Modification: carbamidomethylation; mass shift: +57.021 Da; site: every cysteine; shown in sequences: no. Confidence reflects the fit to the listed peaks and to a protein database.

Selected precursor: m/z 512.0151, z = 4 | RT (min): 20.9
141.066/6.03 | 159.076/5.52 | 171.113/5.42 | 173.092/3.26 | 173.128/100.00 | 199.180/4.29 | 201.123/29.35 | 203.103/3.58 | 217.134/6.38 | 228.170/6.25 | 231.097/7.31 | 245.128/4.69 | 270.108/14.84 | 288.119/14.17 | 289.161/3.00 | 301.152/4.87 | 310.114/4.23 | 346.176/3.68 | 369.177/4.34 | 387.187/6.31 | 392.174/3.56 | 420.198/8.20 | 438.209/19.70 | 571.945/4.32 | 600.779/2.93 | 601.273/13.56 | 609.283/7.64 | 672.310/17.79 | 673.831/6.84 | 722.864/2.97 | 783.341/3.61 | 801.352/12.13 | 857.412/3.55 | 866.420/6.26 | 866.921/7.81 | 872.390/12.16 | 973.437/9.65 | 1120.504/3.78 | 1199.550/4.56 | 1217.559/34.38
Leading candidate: SLIGTEVKPFTAEAYHN(-17.03)GK (likely)
Precursor neutral mass: 2044.031 Da
Interpreted peaks:
301.152 → y3
438.209 → y4
601.273 → y5
672.310 → y6
801.352 → y7
872.390 → y8
973.437 → y9
1120.504 → y10
1217.559 → y11
609.283 → y11^2
722.864 → y13^2
866.420 → y16^2
201.123 → b2
420.198 → y4-H2O
783.341 → y7-H2O
392.174 → y7-H2O^2
1199.550 → y11-H2O
857.412 → y16-H2O^2
173.128 → a2
141.066 → int. GT-H2O
159.076 → int. GT
171.113 → int. IG
173.092 → int. TA
203.103 → int. TE-CO
217.134 → int. PF-CO
228.170 → int. VK
231.097 → int. TE
245.128 → int. PF
270.108 → int. GTE-H2O
288.119 → int. GTE
346.176 → int. PFT
387.187 → int. GTEV
866.921 → y16^2+i

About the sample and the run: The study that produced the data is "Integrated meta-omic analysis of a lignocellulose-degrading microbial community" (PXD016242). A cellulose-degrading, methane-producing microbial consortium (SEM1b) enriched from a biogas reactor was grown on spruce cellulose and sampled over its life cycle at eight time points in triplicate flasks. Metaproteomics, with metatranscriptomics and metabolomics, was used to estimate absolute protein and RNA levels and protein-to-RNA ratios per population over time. Recorded for this sample: organism: SEM1b microbial consortium (Ruminiclostridium thermocellum, Coprothermobacter proteolyticus, Methanothermobacter thermautotrophicus and others); material: cells from culture; medium: spruce cellulose medium; time: 13 h. Proteins were cut into peptides with trypsin. Instrument: Q Exactive, HCD.